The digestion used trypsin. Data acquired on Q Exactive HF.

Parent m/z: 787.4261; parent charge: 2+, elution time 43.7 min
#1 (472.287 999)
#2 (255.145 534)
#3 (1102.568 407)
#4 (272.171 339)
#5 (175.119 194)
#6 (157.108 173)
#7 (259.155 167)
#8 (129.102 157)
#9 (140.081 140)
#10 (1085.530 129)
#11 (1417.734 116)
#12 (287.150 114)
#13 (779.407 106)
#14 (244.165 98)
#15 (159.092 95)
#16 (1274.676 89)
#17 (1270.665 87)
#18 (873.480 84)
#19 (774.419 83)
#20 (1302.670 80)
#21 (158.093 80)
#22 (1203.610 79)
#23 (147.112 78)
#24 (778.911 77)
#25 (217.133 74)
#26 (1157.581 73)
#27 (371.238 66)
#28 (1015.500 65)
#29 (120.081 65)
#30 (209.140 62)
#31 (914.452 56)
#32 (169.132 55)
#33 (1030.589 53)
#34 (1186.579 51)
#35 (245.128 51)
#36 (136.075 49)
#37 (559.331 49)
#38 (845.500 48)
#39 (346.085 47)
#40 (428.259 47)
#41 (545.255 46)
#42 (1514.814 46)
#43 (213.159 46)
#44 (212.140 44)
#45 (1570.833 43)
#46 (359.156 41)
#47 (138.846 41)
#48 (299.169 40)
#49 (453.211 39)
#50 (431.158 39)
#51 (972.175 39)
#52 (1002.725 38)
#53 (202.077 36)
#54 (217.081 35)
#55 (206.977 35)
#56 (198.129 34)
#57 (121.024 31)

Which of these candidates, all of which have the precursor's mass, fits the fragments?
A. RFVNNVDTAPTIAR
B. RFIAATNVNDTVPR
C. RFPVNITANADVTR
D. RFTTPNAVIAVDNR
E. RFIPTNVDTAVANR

The answer is RFIAATNVNDTVPR, option B.

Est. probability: 99%
Peak assignments: 120.081: Imm-F, 157.108: y1-H2O, 158.093: y1-NH3, 175.119: y1, 217.081: int. DT, 255.145: y2-NH3, 272.171: y2, 287.150: b2-NH3, 371.238: y3, 472.287: y4, 559.331: b5, 774.419: b7, 778.911: prec-NH3++, 779.407: prec-NH3++ M+1, 873.480: b8, 914.452: y8, 1015.500: y9, 1085.530: b10-NH3, 1102.568: b10, 1157.581: y11, 1186.579: b11-NH3, 1203.610: b11, 1270.665: y12, 1274.676: a12, 1302.670: b12, 1417.734: y13